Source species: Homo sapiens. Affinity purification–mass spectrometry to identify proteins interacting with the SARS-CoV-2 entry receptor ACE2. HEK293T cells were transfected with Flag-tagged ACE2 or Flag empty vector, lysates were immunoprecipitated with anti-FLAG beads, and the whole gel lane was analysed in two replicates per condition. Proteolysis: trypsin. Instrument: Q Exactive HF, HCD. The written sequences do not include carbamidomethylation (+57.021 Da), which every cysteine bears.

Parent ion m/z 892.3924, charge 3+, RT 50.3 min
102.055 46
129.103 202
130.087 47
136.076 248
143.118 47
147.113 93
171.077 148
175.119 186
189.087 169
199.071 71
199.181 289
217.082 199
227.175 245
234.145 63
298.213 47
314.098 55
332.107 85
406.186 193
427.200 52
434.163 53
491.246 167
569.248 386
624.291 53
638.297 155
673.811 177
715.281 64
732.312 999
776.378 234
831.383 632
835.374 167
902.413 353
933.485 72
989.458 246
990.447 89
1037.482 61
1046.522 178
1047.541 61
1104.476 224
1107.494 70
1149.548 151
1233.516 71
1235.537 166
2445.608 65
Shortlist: {"SSSATYMQLSTPTSEDSAVYYCAR": "highly likely, 90%"}
Elemental formula: C112H171N29O43S2
Explained intensity: 59%
Marked peaks:
102.055	imm E
136.076	imm Y
171.077	int(ST-H2O)
175.119	y1
189.087	int(ST)
199.071	int(SE-H2O)
217.082	int(SE)
314.098	int(SED-H2O)
332.107	int(SED)
406.186	y3
569.248	y4
715.281	y5-NH3
732.312	y5
831.383	y6
902.413	y7
989.458	y8
1104.476	y9
1233.516	y10